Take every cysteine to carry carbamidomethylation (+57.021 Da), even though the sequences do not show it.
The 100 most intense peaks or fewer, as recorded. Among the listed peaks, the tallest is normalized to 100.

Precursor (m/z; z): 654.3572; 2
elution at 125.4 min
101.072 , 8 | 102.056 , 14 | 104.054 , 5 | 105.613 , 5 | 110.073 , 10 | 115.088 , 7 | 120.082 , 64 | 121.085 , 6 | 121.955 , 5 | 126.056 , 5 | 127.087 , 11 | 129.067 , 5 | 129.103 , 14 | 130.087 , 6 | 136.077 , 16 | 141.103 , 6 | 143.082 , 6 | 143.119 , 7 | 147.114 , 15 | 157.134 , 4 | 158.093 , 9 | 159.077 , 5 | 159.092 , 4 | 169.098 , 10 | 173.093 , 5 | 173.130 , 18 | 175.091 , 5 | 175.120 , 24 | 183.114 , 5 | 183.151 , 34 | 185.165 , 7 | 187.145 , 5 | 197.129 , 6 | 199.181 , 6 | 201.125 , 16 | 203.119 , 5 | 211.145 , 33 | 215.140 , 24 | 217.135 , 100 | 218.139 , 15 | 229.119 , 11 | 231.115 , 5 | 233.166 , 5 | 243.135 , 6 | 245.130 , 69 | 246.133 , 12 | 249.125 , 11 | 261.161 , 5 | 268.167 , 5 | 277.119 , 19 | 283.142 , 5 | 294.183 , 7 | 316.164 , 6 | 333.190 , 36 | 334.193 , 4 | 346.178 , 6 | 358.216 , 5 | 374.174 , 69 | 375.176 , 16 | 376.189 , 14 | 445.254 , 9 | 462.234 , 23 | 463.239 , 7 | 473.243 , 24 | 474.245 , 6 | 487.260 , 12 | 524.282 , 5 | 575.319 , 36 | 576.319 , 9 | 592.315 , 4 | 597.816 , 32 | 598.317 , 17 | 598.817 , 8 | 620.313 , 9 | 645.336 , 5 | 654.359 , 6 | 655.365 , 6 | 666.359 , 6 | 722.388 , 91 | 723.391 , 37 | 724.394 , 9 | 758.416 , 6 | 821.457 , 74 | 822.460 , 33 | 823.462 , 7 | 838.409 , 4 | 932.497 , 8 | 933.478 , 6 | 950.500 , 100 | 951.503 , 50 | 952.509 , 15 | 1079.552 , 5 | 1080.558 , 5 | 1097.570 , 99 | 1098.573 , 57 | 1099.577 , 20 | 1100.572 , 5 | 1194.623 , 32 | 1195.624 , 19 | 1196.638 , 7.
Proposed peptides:
- IPFEVFIEGTR - secure, 99%
Modified residues: none; Calculated mass: 1306.6921 Da; Cleavages seen: 9 of 10; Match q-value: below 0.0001; From protein: Phospholipid/glycerol acyltransferase domain-containing protein (CAALFM_C209070CA, A0A1D8PIC6); Residues: 279-289; Species: Candida albicans
Peaks accounted for:
ion	m/z
immonium E	102.056
immonium F	120.082
immonium F iso1	121.085
y1-NH3	158.093
int. GT	159.077
y1	175.120
a2	183.151
int. EV-CO	201.125
b2	211.145
int. IE-CO	215.140
int. PF-CO	217.135
int. PF-CO iso1	218.139
int. EV	229.119
int. FI-CO	233.166
int. IE	243.135
int. PF	245.130
int. PF iso1	246.133
int. FE-CO	249.125
int. FI	261.161
int. FE	277.119
y3-NH3	316.164
y3	333.190
y3 iso1	334.193
b3	358.216
int. PFE	374.174
int. PFE iso1	375.176
int. FEV	376.189
y4	462.234
y4 iso1	463.239
int. PFEV	473.243
int. PFEV iso1	474.245
b4	487.260
y5	575.319
y5 iso1	576.319
y10++	597.816
y10++ iso1	598.317
y10++ iso2	598.817
int. PFEVF	620.313
parent++	654.359
y6	722.388
y6 iso1	723.391
y6 iso2	724.394
y7	821.457
y7 iso1	822.460
y7 iso2	823.462
y8-H2O	932.497
y8-NH3	933.478
y8	950.500
y8 iso1	951.503
y8 iso2	952.509
y9-H2O	1079.552
y9-H2O iso1	1080.558
y9	1097.570
y9 iso1	1098.573
y9 iso2	1099.577
y9 iso3	1100.572
y10	1194.623
y10 iso1	1195.624
y10 iso2	1196.638

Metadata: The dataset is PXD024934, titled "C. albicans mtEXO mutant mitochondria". This one is from Candida albicans. Recorded for this sample: material: isolated mitochondria; extract: FASP trypsin digest. enzyme=trypsin. Peptides were fragmented with HCD and the spectra were recorded on LTQ Orbitrap Elite.